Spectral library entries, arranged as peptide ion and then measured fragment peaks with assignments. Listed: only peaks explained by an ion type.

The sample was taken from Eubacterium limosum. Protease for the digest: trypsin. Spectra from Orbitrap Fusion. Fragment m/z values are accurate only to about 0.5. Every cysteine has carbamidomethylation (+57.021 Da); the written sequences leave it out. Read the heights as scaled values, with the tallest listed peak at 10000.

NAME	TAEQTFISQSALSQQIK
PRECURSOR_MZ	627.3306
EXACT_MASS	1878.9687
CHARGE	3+
mass;rel_int;Ion
358.91;854;y6++
494.96;912;b9-H2O++
516.39;1097;y4
538.39;1713;b10-H2O++
545.33;1654;y10++
547.42;1121;b10++
573.98;8242;b11-H2O++
583.12;1626;b11++
603.38;3865;y5
604.36;1210;y5 iso1
639.59;1395;b12++
678.39;1190;b6
716.52;5645;y6
717.49;1511;y6 iso1
787.61;1500;y7
791.45;2428;b7
792.49;836;b7 iso1
811.07;1349;b15++
845.62;775;y15-H2O++
854.56;1946;y15++
867.62;10000;b16++
874.59;1110;y8
1164.63;779;b11
END
Match probability: 0.99

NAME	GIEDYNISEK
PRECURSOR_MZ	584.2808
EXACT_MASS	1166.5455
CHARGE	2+
mass;rel_int;Ion
363.18;5442;y3
490.38;2575;y8-H2O++
499.14;6079;y8++
590.29;2467;y5
753.32;3778;y6
805.35;2911;b7
868.40;6725;y7
869.39;2434;y7 iso1
997.43;10000;y8
END
Match probability: 0.99

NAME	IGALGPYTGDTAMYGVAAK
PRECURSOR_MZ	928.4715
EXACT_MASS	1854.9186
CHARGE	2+
mass;rel_int;Ion
384.16;1559;a5
412.31;1272;b5
445.31;1334;y5
608.38;1367;y6
723.00;4487;y14++
739.34;1411;y7
751.53;5342;y15++
755.41;1578;b8-H2O
808.00;6094;y16++
810.47;1434;y8
843.62;2086;y17++
893.31;2412;y9-H2O
911.56;2351;y9
919.68;3000;p-H2O++
1083.45;6704;y11
1084.45;5298;y11 iso1
1184.51;4119;y12
1185.48;2939;y12 iso1
1444.59;10000;y14
1445.59;7163;y14 iso1
1501.60;7402;y15
1502.62;6367;y15 iso1
1567.63;1647;b16
END
Match probability: 0.99